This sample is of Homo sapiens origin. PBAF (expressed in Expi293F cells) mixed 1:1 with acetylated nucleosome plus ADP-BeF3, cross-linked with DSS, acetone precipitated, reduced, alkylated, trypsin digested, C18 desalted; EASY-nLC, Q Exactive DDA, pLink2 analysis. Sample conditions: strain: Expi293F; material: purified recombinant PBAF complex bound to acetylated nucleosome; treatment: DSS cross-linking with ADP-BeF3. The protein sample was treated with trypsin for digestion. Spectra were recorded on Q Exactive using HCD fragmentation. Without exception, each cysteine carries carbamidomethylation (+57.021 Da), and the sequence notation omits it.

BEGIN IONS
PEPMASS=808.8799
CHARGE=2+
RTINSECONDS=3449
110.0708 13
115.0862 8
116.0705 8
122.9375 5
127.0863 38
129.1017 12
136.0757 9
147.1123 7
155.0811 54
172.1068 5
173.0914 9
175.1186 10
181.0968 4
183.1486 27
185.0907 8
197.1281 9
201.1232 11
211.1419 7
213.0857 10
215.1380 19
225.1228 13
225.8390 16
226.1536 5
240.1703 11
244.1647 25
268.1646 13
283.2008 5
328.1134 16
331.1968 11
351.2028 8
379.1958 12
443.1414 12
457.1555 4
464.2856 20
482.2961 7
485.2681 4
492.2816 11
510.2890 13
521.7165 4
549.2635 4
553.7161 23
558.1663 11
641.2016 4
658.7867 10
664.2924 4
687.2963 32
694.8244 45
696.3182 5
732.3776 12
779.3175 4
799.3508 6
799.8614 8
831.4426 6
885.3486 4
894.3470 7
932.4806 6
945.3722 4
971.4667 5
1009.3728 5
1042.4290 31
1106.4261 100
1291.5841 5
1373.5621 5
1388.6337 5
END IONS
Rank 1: EVPDDETVNQMIAR (0.85)
Modifications: none | Elemental formula: C66H109N19O26S | Precursor mass error: -3.7 ppm | Explained intensity: 13% | Cleavages seen: 6 of 13 | Source protein: SWI/SNF-related matrix-associated actin-dependent regulator of chromatin subfamily A member 4 (SMARCA4, P51532) | Measured neutral mass: 1615.745 Da | Order taken from the database: E1-V2, D4-E6, N9-A13
Fragment assignments:
y1	175.12
a2	201.12
y12++	694.82
y6	732.38
p-H2O++	799.86
y7	831.44
y8	932.48
y11	1291.58
y12	1388.63